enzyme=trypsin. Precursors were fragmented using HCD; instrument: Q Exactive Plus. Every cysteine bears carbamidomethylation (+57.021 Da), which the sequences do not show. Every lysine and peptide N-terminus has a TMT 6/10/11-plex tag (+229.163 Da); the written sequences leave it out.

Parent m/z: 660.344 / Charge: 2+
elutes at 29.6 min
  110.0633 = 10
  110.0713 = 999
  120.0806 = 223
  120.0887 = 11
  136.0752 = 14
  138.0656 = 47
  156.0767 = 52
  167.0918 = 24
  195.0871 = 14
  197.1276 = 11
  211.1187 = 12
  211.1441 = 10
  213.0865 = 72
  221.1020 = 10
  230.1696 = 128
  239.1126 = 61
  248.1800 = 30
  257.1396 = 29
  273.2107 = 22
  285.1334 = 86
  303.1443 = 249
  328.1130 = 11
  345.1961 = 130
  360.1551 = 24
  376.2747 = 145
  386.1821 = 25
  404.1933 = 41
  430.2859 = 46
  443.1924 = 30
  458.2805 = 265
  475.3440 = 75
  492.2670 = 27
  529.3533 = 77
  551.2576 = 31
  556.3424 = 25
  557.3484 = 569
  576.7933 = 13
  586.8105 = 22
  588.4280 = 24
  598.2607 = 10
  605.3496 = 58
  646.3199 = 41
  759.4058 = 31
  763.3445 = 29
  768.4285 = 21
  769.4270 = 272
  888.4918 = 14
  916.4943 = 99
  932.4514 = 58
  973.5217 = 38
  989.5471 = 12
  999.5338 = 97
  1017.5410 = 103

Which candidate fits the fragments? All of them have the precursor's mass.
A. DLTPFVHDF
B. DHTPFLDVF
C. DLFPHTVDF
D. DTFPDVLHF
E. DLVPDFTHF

Option E: DLVPDFTHF. The matched b and y ions number 2 for A, 1 for B, 3 for C, 3 for D and 10 for E.

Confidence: confident
Labelled peaks: {"imm H": 110.0713, "imm F": 120.0806, "internal-VP": 197.1276, "internal-TH-CO": 211.1187, "internal-PD": 213.0865, "internal-TH-H2O": 221.1020, "cleaved tag": 230.1696, "internal-TH": 239.1126, "y2-H2O": 285.1334, "y2": 303.1443, "b1": 345.1961, "internal-PDF": 360.1551, "y3-H2O": 386.1821, "y3": 404.1933, "a2": 430.2859, "b2": 458.2805, "a3": 529.3533, "y4": 551.2576, "b3": 557.3484, "internal-PDFTH": 598.2607, "y6": 763.3445, "b5": 769.4270, "b6": 916.4943, "a7": 989.5471, "b7-H2O": 999.5338, "b7": 1017.5410}